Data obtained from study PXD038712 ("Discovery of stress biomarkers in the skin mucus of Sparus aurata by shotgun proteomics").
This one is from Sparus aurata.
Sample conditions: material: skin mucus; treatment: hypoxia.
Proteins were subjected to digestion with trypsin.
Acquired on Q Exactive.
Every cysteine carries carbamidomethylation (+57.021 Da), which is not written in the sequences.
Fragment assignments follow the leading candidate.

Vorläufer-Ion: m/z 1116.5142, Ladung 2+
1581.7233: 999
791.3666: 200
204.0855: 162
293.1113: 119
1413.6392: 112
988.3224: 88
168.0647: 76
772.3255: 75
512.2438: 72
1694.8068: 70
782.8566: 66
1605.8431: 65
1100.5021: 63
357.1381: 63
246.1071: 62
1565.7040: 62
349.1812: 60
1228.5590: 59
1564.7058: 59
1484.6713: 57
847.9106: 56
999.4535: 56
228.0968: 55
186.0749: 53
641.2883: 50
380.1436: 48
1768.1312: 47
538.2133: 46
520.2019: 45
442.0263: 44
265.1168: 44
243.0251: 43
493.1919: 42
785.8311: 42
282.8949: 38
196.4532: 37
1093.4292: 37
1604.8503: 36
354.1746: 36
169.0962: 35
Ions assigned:
ion	m/z
y3 +SSR	349.1812
y4 +Y	512.2438
y5 +E	641.2883
y6 +M	772.3255
y8 +NL	999.4535
y9 +T	1100.5021
y10 +Q	1228.5590
y12 +GQ	1413.6392
y13 +A	1484.6713
y14 +P	1581.7233
y14++	791.3666
y15 +L	1694.8068
y15++	847.9106
b2 +YE	293.1113
b3 +S	380.1436
b5 +SA	538.2133
y14-NH3	1564.7058
y14-NH3++	782.8566
b5-H2O	520.2019
a2	265.1168
int PA	169.0962
int SSA-H2O	228.0968
int SSA	246.1071
int PAGQ	354.1746
y14-NH3 isotope	1565.7040
ID: YESSALPAGQQTNLMEYSSR, 0.99
Elemental formula: C94H146N26O35S; Calculated mass: 2231.0165 Da; Precursor error: -1.2 ppm; Explained intensity: 75%; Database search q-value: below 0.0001; Protein match: Heat shock protein 75 kDa, mitochondrial (TRAP1, A0A671Y389); Protein positions: 505-524; Species: Sparus aurata; Neutral mass: 2231.014 Da; Order not shown by the fragments: Y1-E2, S4-A5, G9-Q10, N13-L14, S18-R20